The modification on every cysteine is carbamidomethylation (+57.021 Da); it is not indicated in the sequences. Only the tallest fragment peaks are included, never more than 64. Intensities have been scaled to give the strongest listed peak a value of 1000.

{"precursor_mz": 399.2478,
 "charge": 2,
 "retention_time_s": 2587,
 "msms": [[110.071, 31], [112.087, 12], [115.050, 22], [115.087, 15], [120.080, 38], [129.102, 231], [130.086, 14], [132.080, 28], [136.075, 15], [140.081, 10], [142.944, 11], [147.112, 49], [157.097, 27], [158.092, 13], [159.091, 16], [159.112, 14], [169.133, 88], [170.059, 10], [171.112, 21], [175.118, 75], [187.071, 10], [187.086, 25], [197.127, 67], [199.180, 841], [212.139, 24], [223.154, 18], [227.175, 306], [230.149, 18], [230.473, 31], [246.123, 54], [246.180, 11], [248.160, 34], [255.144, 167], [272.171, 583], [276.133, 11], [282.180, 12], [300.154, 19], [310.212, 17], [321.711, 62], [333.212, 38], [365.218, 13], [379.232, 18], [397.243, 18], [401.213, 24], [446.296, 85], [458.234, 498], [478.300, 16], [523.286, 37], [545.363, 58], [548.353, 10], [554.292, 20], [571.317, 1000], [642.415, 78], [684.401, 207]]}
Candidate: LLIGEPR [almost certain, 99%]
Chemical formula: C36H64N10O10
Monoisotopic mass: 796.4807 Da
Precursor mass error: +0.4 ppm
Bond coverage: 6 of 6
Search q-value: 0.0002
Source protein: Cleavage stimulation factor subunit 2 tau variant (CSTF2T, Q9H0L4)
Protein's organism: Homo sapiens
Precursor neutral mass: 796.481 Da
Fragment annotation: 571.317 is y5 | 199.180 is a2 | 272.171 is y2 | 458.234 is y4 | 227.175 is b2 | 684.401 is y6 | 255.144 is y2-NH3 | 175.118 is y1 | 401.213 is y3 | 171.112 is int. IG | 554.292 is y5-NH3 | 300.154 is int. IGE | 158.092 is y1-NH3 | 112.087 is imm. R-NH3 | 187.071 is int. GE
Probably co-isolated: GVPVISVK (2+, m/z 399.76): 147.112 is y1 | 157.097 is b2 | 246.180 is y2 | 333.212 is y3 | 446.296 is y4 | 545.363 is y5 | 642.415 is y6

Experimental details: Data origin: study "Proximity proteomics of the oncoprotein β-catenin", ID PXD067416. Organism: Homo sapiens. Sample conditions: strain: HEK293T; material: cells, streptavidin pull-down of biotinylated proteins; treatment: biotin; dose: 500 µM biotin; time: 3 h biotin labelling; medium: DMEM with 10% fetal bovine serum. Digest: trypsin. Which instrument and fragmentation? LTQ Orbitrap Velos and HCD.